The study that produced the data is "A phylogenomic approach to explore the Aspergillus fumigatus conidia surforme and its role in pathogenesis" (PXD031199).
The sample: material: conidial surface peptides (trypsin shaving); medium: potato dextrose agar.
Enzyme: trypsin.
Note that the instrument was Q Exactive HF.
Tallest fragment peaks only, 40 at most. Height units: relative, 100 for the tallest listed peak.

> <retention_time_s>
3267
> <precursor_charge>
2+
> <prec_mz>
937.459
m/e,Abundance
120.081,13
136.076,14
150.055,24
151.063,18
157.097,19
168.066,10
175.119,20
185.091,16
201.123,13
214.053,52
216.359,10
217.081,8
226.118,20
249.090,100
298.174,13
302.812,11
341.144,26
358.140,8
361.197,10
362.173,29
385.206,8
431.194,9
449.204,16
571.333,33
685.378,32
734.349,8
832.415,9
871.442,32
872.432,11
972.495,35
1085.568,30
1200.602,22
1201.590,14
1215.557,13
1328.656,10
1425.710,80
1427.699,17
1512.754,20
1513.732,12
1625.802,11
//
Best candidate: TM(+15.99)LSPQDLTGENPLWR
P(correct): 0.99
Modifications: oxidation on M2
Elemental formula: C81H128N22O27S
Calculated mass: 1872.9040 Da
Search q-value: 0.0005
Residues whose order the peaks leave open: T1-M2, G10-E11, P13-L14
Fragment matches: 175.119: y1 | 185.091: b2-CH4SO | 201.123: internal LS | 226.118: internal PQ | 249.090: b2 | 298.174: b3-CH4SO | 341.144: internal PQD | 361.197: y2 | 362.173: b3 | 385.206: b4-CH4SO | 431.194: b4-H2O | 449.204: b4 | 571.333: y4 | 685.378: y5 | 871.442: y7 | 972.495: y8 | 1085.568: y9 | 1200.602: y10 | 1328.656: y11 | 1425.710: y12 | 1512.754: y13 | 1513.732: b14 | 1625.802: y14